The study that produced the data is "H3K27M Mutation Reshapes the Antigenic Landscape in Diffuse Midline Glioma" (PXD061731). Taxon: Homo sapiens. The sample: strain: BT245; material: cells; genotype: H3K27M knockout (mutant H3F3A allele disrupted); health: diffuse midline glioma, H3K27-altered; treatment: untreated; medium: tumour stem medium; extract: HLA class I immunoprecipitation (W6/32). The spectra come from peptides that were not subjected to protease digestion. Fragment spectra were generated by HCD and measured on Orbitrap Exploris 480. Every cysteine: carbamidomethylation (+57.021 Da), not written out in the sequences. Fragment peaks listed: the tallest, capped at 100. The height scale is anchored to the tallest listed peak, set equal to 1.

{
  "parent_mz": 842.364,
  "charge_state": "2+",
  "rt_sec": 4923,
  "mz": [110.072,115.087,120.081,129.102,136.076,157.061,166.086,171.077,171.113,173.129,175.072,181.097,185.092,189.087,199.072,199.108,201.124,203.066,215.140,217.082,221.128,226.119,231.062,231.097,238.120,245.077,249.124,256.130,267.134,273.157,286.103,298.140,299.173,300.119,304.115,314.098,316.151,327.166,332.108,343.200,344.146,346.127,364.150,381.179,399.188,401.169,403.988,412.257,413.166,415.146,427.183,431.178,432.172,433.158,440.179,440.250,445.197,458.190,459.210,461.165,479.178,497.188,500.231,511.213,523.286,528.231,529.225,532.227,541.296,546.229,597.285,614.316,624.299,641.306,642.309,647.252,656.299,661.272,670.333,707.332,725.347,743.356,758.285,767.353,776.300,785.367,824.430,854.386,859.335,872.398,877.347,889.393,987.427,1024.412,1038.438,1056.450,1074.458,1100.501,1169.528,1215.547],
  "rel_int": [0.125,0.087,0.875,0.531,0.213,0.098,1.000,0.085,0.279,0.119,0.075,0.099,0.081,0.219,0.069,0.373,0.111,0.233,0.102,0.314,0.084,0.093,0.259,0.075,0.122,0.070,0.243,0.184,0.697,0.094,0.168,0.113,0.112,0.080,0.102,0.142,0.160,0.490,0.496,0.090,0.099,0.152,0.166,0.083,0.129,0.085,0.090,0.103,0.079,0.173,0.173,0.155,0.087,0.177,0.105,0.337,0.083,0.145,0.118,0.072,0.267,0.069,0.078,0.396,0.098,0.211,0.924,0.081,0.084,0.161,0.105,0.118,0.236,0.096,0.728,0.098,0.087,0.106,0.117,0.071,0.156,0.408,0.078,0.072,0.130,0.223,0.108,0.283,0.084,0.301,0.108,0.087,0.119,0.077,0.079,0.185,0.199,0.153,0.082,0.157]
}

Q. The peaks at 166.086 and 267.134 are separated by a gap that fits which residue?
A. The spacing comes out at 101.048. That corresponds to threonine (T), residue mass 101.048.

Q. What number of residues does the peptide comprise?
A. Peptide length = 16 residues.

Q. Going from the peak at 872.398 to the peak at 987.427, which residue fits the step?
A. The match is aspartate (D): gap 115.029, residue mass 115.027.

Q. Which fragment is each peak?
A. 166.086 is y(1) +F, 267.134 is y(2) +T, 497.188 is y(4) +DD, 203.066 is b(2) +SD, 300.119 is b(3) +P, 401.169 is b(4) +T, 458.190 is b(5) +G, 529.225 is b(6) +A, 642.309 is b(7) +L, 743.356 is b(8) +T, 872.398 is b(9) +E, 987.427 is b(10) +D, 1074.458 is b(11) +S, 249.124 is y(2)-H2O, 364.150 is y(3)-H2O, 479.178 is y(4)-H2O, 1024.412 is y(9)-H2O, 440.179 is b(5)-H2O, 511.213 is b(6)-H2O, 624.299 is b(7)-H2O, 725.347 is b(8)-H2O, 854.386 is b(9)-H2O, 1056.450 is b(11)-H2O, 1169.528 is b(12)-H2O, 175.072 is a(2), 614.316 is a(7), 171.113 is PT-CO internal, 173.129 is SI-CO internal, 181.097 is PT-H2O internal, 189.087 is DT-CO internal, 199.072 is DT-H2O internal, 199.108 is PT internal, 201.124 is SI internal, 215.140 is LT internal, 217.082 is DT internal, 231.062 is DD internal, 231.097 is TE internal, 238.120 is PTG-H2O internal, 245.077 is ED internal, 256.130 is PTG internal, 298.140 is DSI-H2O internal, 314.098 is EDS-H2O internal, 316.151 is DSI internal, 327.166 is PTGA internal, 332.108 is EDS internal, 343.200 is TGAL internal, 344.146 is IDD internal, 346.127 is TED internal, 431.178 is DSID internal, 433.158 is TEDS internal, 440.250 is PTGAL internal, 459.210 is LTED internal, 541.296 is PTGALT internal, 120.081 is immonium F

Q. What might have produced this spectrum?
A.
  SDPTGALTEDSIDDTF, probability 99%

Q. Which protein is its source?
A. Epidermal growth factor receptor (EGFR, P00533), residues 1071 to 1086.